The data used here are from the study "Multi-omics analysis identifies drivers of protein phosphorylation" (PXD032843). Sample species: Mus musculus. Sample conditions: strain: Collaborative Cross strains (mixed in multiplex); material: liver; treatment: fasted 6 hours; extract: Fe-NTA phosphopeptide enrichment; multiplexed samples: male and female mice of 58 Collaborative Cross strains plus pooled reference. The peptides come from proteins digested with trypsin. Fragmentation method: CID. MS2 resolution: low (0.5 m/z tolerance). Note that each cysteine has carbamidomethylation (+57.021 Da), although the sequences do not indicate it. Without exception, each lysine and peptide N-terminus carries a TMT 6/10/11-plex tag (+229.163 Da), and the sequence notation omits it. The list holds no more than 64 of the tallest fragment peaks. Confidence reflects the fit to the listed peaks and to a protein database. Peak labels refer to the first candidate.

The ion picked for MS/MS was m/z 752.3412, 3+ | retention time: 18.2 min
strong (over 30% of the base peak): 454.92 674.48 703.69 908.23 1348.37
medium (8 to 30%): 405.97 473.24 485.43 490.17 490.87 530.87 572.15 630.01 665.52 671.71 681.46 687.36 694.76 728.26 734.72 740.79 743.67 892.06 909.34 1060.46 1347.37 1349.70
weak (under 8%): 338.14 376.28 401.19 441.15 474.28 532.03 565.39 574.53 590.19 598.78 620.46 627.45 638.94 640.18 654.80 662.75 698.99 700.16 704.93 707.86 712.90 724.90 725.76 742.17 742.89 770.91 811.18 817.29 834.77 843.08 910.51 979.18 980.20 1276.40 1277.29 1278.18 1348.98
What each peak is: 376.28 [y1+], 401.19 [b2+], 405.97 [y6-H3PO4++ or y5++], 441.15 [y7-H3PO4++], 454.92 [y6++], 473.24 [y2+], 474.28 [y2+ M+1], 490.17 [y7++], 530.87 [b8++], 638.94 [b10++], 674.48 [b11++], 892.06 [b15++], 908.23 [y6+], 1060.46 [b8+], 1276.40 [b10+], 1347.37 [b11+]
ID: GNPEDSCASEAPGNS[+79.9663]PK 0.99
Modified residues: phosphorylation on S15 | Molecular formula: C83[13C]8H146N23[15N]2O37PS | Theoretical neutral mass: 2253.9979 Da | Matched intensity: 42% | Residues whose order the peaks leave open: G1-N2, P3-A8, S9-E10, P12-S15